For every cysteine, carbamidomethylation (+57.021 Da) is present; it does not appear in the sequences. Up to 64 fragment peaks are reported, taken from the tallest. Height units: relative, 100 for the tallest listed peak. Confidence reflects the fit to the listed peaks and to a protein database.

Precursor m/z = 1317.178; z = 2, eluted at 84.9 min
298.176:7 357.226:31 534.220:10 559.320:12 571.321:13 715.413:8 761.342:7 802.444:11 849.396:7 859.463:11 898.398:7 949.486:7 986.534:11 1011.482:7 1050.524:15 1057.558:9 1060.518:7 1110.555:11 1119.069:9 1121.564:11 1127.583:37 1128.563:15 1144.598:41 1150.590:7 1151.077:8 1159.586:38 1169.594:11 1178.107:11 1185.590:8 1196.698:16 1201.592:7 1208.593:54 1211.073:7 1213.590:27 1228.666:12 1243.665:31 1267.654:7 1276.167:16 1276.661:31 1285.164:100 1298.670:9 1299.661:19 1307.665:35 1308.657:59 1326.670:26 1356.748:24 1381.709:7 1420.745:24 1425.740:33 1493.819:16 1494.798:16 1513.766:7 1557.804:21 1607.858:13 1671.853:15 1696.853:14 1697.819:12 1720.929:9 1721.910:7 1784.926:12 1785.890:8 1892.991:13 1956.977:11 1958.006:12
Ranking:
  LTTPTYGDLNHLVSATM[Oxidation]SGVTTS[Dehydrated]LR (medium)
  LTTPTYGDLNHLVSATM[Oxidation]SGVT[Dehydrated]TSLR (very low)
  LTTPTYGDLNHLVSATM[Oxidation]SGVTT[Dehydrated]SLR (very low)
These differ only in where the modification sits.
Protein: Tubulin beta-6 chain (TUBB6, Q9BUF5)
Position in protein: 217-241
Species: Homo sapiens
Observed mass: 2632.341 Da
Annotation, taking the likeliest candidate: 357.226 is y_3 +S[Dehydrated]LR, 559.320 is y_5 +TT, 715.413 is y_7 +GV, 802.444 is y_8 +S, 949.486 is y_9 +M[Oxidation], 1050.524 is y_10 +T, 1121.564 is y_11 +A, 1208.593 is y_12 +S, 1307.665 is y_13 +V, 1420.745 is y_14 +L, 1557.804 is y_15 +H, 1671.853 is y_16 +N, 1784.926 is y_17 +L, 1956.977 is y_19 +GD, 1060.518 is y_20++ +Y, 1159.586 is y_22++ +PT, 849.396 is b_8, 1213.590 is b_11 +LNH, 1326.670 is b_12 +L, 1425.740 is b_13 +V, 986.534 is y_10-CH4SO, 1057.558 is y_11-CH4SO, 1144.598 is y_12-CH4SO, 1243.665 is y_13-CH4SO, 1356.748 is y_14-CH4SO, 1607.858 is y_16-CH4SO, 1720.929 is y_17-CH4SO, 1892.991 is y_19-CH4SO, 1127.583 is y_22-CH4SO++, 1151.077 is y_22-NH3++, 1201.592 is y_23-NH3++, 298.176 is b_3-H2O, 1185.590 is a_11, 1298.670 is a_12, 1285.164 is prec-CH4SO++, 1308.657 is prec-NH3++, 534.220 is internal PTYGD

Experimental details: The sample was prepared from Homo sapiens. Sample details: material: cells; extract: anti-Flag immunoprecipitation. Peptides were generated by digestion with trypsin. Which instrument and fragmentation? Q Exactive HF and HCD.